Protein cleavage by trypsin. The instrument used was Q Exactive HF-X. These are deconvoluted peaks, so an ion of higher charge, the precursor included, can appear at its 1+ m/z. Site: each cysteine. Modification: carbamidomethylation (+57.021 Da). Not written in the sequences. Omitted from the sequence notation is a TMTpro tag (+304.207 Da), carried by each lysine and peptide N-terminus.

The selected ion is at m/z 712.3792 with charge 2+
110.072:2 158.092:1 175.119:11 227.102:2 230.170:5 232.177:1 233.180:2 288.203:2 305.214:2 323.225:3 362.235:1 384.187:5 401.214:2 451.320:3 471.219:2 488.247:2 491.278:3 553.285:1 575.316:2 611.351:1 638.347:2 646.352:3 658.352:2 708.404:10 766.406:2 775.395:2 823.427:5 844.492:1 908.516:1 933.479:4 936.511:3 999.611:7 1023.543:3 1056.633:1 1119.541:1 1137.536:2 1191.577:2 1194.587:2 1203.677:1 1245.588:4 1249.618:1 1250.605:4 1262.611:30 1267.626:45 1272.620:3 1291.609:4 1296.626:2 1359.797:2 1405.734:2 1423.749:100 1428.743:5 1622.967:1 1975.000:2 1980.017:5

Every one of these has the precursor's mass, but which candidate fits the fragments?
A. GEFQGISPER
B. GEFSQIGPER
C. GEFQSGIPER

The answer is A.

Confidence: confident
Ions assigned: 158.092 = y1-NH3; 175.119 = y1; 305.214 = intact tag; 362.235 = b1; 384.187 = y3-NH3; 401.214 = y3; 471.219 = y4-NH3; 488.247 = y4; 491.278 = b2; 638.347 = b3; 658.352 = y6; 766.406 = b4; 823.427 = b5; 908.516 = a6; 933.479 = y8; 936.511 = b6; 1023.543 = b7; 1423.749 = precursor